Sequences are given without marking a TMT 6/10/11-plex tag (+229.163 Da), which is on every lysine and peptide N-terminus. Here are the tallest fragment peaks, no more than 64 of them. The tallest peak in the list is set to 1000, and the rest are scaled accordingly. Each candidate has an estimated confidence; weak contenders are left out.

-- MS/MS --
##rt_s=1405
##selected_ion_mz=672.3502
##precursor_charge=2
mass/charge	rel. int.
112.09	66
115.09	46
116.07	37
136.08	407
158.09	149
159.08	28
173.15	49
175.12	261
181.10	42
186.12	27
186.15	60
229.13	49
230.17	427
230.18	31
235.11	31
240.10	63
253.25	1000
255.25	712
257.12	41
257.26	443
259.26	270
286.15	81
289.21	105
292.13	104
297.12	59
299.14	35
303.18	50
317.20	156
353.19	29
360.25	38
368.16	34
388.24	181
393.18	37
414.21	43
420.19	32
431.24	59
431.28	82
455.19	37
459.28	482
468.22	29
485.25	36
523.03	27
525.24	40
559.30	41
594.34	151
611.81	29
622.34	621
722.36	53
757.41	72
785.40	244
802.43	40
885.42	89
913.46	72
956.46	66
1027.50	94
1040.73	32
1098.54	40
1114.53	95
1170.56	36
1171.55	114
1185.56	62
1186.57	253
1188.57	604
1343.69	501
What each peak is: 175.12 is y1 +R; 303.18 is y3 +GA; 431.24 is y4 +Q; 559.30 is y5 +Q; 722.36 is y6 +Y; 885.42 is y7 +Y; 956.46 is y8 +A; 1027.50 is y9 +A; 317.20 is b1 +S; 388.24 is b2 +A; 459.28 is b3 +A; 622.34 is b4 +Y; 785.40 is b5 +Y; 913.46 is b6 +Q; 1098.54 is b8 +QG; 158.09 is y1-NH3; 229.13 is y2-NH3; 286.15 is y3-NH3; 414.21 is y4-NH3; 289.21 is a1; 360.25 is a2; 431.28 is a3; 594.34 is a4; 757.41 is a5; 1343.69 is prec; 257.12 is int. QGA; 420.19 is int. YQQ; 455.19 is int. YYQ; 112.09 is imm. R-NH3; 136.08 is imm. Y; 230.17 is tag ion
Candidate sequences:
* SAAYYQQGAR, 99%
Formula: C56[13C]4H91N16[15N]O18
Calculated mass: 1342.6833 Da
Explained intensity: 51%
Cleavages seen: 9 of 9
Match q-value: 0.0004
Precursor neutral mass: 1342.686 Da
Residues whose order the peaks leave open: none

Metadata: The sample material stems from Lathyrus oleraceus subsp. oleraceus. Experimental condition: material: seed protein isolate. Peptides were produced with trypsin as the protease. Mass spectrometer used: Q Exactive.